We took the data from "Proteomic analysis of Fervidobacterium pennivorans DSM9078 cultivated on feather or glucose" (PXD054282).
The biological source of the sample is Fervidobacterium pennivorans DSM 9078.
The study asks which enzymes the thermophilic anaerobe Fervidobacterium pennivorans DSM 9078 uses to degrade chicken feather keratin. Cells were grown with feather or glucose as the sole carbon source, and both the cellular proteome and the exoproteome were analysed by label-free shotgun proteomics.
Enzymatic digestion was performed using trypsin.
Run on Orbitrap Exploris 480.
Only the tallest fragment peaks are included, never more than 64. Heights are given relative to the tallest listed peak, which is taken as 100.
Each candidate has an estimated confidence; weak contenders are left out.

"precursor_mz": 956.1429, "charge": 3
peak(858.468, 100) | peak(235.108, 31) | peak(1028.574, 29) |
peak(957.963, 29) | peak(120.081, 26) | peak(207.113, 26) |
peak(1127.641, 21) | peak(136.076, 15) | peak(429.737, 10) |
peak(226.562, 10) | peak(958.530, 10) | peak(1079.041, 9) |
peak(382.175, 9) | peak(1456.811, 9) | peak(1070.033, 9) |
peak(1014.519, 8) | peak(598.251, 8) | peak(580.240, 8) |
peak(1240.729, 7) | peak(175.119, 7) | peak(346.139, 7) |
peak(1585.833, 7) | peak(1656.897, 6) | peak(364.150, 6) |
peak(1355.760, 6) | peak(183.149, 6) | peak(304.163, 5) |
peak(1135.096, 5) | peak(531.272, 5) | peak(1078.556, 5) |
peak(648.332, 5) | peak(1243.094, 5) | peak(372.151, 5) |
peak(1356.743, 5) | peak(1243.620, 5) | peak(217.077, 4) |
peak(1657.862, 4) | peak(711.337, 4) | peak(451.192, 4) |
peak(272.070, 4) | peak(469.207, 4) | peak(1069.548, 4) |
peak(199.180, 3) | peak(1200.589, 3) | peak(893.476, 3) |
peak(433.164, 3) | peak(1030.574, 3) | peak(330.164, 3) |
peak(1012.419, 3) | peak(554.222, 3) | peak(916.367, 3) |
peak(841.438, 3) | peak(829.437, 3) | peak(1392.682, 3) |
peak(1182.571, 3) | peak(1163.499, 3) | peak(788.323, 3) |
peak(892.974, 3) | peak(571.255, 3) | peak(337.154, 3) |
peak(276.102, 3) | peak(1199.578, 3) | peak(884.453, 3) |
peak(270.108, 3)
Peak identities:
* 175.119 = y1+
* 304.163 = y2+
* 648.332 = y5+
* 858.468 = y7+
* 429.737 = y7++
* 1028.574 = y9+
* 1127.641 = y10+
* 1240.729 = y11+
* 1355.760 = y12+
* 1456.811 = y13+
* 1585.833 = y14+
* 1656.897 = y15+
* 892.974 = y16++
* 1014.519 = y18++
* 1078.556 = y19++
* 1135.096 = y20++
* 235.108 = b2+
* 382.175 = b3+
* 469.207 = b4+
* 598.251 = b5+
* 711.337 = b6+
* 841.438 = y7-NH3+
* 884.453 = y16-NH3++
* 1069.548 = y19-H2O++
* 1070.033 = y19-NH3++
* 451.192 = b4-H2O+
* 580.240 = b5-H2O+
* 207.113 = a2+
* 330.164 = internal-SEI
* 346.139 = internal-FSE-H2O
* 364.150 = internal-FSE
* 372.151 = internal-QNE
* 120.081 = imm F
* 136.076 = imm Y
* 893.476 = y16++ isotope
Assignment: AYFSEIQNEQAETDIVAVPLSKEER
Chance of being right: 0.99
Mods: none | Chemical formula: C125H196N32O45 | Error: +1.3 ppm | Cleavages seen: 18 of 24 | Source protein: Carbohydrate ABC transporter membrane protein 2, CUT1 family (Ferpe_0195, H9UA03) | Position in protein: 279-303 | Observed mass: 2865.407 Da | Residues whose order the peaks leave open: A1-Y2, N8-E9, A17-V18, P19-L20, S21-E23